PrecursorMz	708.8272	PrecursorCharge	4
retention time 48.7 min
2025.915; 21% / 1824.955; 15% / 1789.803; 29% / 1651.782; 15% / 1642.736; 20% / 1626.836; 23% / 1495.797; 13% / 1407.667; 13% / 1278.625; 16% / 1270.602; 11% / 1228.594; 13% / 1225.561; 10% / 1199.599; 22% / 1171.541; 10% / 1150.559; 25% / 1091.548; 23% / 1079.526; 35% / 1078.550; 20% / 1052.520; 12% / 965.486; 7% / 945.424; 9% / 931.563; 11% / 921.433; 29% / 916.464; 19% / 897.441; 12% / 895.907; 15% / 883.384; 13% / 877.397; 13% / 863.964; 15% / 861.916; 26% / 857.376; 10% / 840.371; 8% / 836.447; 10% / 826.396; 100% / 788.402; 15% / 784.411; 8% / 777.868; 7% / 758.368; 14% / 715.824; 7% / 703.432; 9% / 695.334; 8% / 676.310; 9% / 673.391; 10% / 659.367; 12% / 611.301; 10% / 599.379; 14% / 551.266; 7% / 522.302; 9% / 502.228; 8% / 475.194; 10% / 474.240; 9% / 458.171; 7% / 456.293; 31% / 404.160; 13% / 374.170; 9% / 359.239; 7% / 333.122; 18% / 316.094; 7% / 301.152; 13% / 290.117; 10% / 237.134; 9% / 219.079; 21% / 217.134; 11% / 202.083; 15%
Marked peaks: y4+ (474.240) | y5+ +H (611.301) | y6+ +F (758.368) | y7+ +Y (921.433) | y9+ +GI (1091.548) | y10+ +H (1228.594) | y12++ +SD (715.824) | y14+ +PD (1642.736) | y15+ +F (1789.803) | y17+ +HV (2025.915)
First choice: SVENYDVHVFPDSDHGIYFHNANR
Confidence in the match: 90%
Competing matches: none found
Modifications: none
Precursor error: +3.8 ppm
Cleavages seen: 10 of 23
From protein: Probable dipeptidyl-aminopeptidase B (SMACR_05958, A0A8S8ZUQ2)
Position in protein: 864-887
Species: Sordaria macrospora
Likely co-fragmented peptide: SNVVVMAATNRPNSIDPALR, 3+, precursor 709.04. Ions: b2+ (202.083) | b3+ (301.152) | y3+ (359.239) | y4+ (456.293) | y14+ (1495.797) | y15+ (1626.836)

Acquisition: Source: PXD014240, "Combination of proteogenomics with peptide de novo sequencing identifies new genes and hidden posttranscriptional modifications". organism=Sordaria macrospora. Sample conditions: strain: R19027 (wild type); genotype: wild type; genome: PRJNA391581; material: mycelium; time: 7 days; medium: BMM liquid medium; method: trypsin digestion, pH 8. The enzyme used for digestion was trypsin.